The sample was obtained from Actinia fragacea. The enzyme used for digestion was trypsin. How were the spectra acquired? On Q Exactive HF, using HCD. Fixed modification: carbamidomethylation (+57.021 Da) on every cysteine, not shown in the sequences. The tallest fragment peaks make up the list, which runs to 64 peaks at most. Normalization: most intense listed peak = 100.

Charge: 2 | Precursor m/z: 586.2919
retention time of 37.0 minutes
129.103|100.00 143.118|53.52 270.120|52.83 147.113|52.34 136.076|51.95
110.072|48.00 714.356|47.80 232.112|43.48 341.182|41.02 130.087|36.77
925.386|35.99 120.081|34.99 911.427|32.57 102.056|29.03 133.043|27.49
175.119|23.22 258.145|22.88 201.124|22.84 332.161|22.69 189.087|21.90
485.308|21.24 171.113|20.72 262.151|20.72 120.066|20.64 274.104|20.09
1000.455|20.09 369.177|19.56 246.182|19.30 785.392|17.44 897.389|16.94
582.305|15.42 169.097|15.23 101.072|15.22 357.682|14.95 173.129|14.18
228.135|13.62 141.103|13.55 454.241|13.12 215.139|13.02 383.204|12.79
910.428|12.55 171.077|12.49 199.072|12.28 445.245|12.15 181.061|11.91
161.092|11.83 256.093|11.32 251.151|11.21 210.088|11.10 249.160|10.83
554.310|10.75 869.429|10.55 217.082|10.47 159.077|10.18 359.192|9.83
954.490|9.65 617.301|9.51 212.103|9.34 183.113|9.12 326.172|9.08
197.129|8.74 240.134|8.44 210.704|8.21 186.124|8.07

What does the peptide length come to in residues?
It contains 11 residues.

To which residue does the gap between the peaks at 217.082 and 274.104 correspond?
gap=57.022; residue=glycine (G); residue mass=57.021

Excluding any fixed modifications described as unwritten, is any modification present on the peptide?
None.

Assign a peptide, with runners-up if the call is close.
ESGLAPYALHN
Conf.: 0.99
Runners-up: none found

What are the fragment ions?
* 270.120 = y2
* 383.204 = y3
* 454.241 = y4
* 617.301 = y5
* 714.356 = y6
* 357.682 = y6++
* 785.392 = y7
* 217.082 = b2
* 274.104 = b3
* 199.072 = b2-H2O
* 256.093 = b3-H2O
* 369.177 = b4-H2O
* 102.056 = a1
* 189.087 = a2
* 240.134 = SGL-H2O internal
* 258.145 = SGL internal
* 332.161 = APY internal
* 445.245 = LAPY internal
* 582.305 = PYALH internal
* 110.072 = imm(H)
* 136.076 = imm(Y)

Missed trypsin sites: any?
Zero.

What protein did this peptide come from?
Uncharacterized protein LOC116288480 isoform X1 (LOC116288480, A0A6P8H6L8, Actinia tenebrosa), residues 356 to 366.

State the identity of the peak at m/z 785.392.
The signal at m/z 785.392 corresponds to y7, namely the last 7 residues (APYALHN), charge 1+.

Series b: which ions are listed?
b2 and b3.